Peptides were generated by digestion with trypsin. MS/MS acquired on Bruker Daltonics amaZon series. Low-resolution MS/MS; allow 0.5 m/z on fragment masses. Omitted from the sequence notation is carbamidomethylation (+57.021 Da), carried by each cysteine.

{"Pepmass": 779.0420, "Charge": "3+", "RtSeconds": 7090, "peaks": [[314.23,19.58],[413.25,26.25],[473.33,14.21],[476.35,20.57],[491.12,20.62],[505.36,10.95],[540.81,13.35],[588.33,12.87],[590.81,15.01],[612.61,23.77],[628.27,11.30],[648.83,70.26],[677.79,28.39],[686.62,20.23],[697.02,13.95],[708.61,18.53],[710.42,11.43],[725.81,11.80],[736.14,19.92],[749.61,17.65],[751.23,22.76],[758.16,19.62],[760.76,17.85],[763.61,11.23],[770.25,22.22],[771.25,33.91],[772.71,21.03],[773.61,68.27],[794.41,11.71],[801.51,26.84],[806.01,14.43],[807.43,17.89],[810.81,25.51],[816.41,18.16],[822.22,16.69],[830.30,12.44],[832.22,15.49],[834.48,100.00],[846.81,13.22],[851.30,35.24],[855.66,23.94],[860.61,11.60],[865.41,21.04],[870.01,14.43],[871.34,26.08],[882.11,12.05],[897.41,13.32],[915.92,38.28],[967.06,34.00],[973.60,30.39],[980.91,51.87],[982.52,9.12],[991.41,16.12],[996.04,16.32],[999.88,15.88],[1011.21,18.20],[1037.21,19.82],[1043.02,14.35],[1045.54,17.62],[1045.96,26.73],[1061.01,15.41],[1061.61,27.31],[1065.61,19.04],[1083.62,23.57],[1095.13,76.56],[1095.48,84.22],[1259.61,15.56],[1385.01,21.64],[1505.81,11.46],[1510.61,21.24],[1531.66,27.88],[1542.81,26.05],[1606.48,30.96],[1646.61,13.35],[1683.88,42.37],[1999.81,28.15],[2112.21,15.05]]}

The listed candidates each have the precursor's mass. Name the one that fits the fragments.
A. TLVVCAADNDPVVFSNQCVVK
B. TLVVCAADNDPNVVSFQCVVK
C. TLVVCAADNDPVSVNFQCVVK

A, that is, TLVVCAADNDPVVFSNQCVVK. b and y ions matched in the spectrum: 14 for A, 12 for B and 12 for C.

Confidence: near certain, 99%
Peak identities:
* 834.48 = y7
* 1095.48 = b20(2+)
* 915.92 = b17(2+)
* 677.79 = b13(2+)
* 1045.96 = b19(2+)
* 413.25 = b4
* 810.81 = y14(2+)
* 751.23 = b14(2+)
* 314.23 = b3
* 816.41 = y7-H2O
* 996.04 = b18(2+)
* 1259.61 = y11-NH3
* 1061.01 = y19(2+)
* 590.81 = y10(2+)
* 540.81 = y9(2+)
* 846.81 = y15(2+)
* 830.30 = b8
* 882.11 = y16(2+)
* 1505.81 = y13
* 628.27 = b12(2+)
* 505.36 = y4